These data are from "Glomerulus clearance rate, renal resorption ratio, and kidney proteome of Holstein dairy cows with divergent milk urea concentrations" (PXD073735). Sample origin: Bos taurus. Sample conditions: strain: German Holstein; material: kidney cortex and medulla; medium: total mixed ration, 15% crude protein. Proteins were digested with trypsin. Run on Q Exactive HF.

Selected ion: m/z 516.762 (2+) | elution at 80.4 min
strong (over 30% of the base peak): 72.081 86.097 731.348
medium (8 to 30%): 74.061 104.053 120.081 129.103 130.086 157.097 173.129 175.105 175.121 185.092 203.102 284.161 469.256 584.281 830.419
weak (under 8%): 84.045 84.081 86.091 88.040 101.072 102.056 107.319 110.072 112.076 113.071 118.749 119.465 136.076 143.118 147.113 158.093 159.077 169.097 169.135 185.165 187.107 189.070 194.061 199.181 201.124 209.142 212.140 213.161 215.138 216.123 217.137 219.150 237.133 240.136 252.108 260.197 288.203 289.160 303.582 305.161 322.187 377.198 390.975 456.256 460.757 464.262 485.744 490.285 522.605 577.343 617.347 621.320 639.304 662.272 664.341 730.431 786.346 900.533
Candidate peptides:
  TTVFDFFR	very strong
Modified residues: none
Elemental formula: C50H69N11O13
Bond coverage: 6 of 7
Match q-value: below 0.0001
From protein: Solute carrier family 22, member 10 (SLC22A10, F1N425)
Stretches of unproven order: none
Matched peaks:
- Imm-V, 72.08
- a1+, 74.06
- Imm-D, 88.04
- Imm-F, 120.08
- y1-NH3+, 158.09
- internal TV-CO, 173.13
- a2+, 175.11
- y1+, 175.12
- b2-H2O+, 185.09
- internal TV, 201.12
- b2+, 203.10
- b3-H2O+, 284.16
- y2-NH3+, 305.16
- y2+, 322.19
- y3+, 469.26
- y4+, 584.28
- y5+, 731.35
- y6+, 830.42